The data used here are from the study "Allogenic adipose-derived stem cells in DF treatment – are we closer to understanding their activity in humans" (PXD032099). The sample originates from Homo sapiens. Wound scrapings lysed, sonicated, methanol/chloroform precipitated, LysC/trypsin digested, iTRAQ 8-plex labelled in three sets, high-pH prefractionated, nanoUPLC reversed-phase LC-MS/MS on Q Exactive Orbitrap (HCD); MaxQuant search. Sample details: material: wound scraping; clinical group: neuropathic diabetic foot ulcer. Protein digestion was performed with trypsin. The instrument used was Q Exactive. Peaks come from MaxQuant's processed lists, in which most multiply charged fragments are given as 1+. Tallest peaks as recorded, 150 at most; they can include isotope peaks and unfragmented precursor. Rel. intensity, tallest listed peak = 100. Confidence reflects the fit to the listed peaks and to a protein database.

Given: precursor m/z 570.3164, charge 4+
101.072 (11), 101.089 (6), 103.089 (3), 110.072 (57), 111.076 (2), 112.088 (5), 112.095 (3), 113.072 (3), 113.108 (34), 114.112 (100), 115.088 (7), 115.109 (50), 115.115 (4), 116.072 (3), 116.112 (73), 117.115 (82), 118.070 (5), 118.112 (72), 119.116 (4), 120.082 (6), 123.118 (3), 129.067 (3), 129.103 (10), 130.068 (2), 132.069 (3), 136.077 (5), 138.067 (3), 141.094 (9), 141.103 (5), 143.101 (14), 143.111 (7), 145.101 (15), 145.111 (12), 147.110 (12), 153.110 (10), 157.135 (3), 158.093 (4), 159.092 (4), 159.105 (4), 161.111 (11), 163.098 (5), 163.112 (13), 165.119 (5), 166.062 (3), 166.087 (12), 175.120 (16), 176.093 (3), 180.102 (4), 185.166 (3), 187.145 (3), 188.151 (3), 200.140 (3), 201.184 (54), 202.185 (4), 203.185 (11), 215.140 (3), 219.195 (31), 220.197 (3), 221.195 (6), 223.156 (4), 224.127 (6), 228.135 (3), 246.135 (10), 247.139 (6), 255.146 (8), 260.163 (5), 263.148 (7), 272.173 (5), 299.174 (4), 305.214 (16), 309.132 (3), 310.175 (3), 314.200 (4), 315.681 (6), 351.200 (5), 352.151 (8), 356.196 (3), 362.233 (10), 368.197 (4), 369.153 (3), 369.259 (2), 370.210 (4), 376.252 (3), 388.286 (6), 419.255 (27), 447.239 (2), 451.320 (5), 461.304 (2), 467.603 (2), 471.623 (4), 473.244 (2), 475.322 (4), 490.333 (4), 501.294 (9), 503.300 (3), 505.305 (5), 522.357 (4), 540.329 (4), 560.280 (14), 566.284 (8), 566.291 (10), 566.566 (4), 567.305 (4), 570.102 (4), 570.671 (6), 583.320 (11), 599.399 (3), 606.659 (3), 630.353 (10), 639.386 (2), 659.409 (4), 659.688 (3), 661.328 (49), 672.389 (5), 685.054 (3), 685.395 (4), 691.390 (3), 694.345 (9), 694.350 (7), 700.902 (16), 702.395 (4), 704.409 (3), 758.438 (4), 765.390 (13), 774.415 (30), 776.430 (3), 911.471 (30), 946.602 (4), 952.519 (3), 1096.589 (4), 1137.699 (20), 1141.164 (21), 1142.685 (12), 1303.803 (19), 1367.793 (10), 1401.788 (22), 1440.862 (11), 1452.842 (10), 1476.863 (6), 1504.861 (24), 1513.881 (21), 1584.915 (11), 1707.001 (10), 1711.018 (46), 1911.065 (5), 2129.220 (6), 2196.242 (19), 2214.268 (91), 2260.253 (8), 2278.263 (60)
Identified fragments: 101.07 Q immonium | 110.07 H immonium | 111.08 H immonium isotope | 112.09 R-NH3 immonium | 113.11 reporter ion | 114.11 reporter ion | 115.11 reporter ion | 115.12 reporter ion | 116.11 reporter ion | 117.12 reporter ion | 118.11 reporter ion | 119.12 reporter ion | 158.09 y1-NH3 | 175.12 y1 | 255.15 y2-NH3 | 272.17 y2 | 305.21 intact tag | 362.23 b1 | 370.21 internal QALG | 419.26 b2 | 447.24 y8-H2O^2 | 467.60 y10^3 | 473.24 y4 | 505.31 y11^3 | 560.28 y5 | 566.29 b3 | 630.35 b4-CH4SO | 661.33 y6 | 672.39 y9^2 | 694.35 b4 | 700.90 y10^2 | 765.39 b5 | 774.42 y7 | 911.47 y8 | 1303.80 b8-CH4SO | 1367.79 b8 | 1440.86 b9-CH4SO | 1476.86 a9 | 1504.86 b9 | 1513.88 y11 | 1584.92 y12 | 2278.26 prec
Possible peptides:
* (itraq8)-GGM(ox)QALGK(itraq8)HLTSNSPR [0.99]
Modifications: an iTRAQ 8-plex tag on the N-terminus, oxidation on M3 and an iTRAQ 8-plex tag on K8
Calculated monoisotopic mass: 2277.2473 Da
Bonds covered: 14 of 15
Protein: Junction plakoglobin (JUP, P14923)
Organism: Homo sapiens
Measured neutral mass: 2277.236 Da
Termini: one end was not made by the enzyme
Order not fixed by the main ion series: N13-S14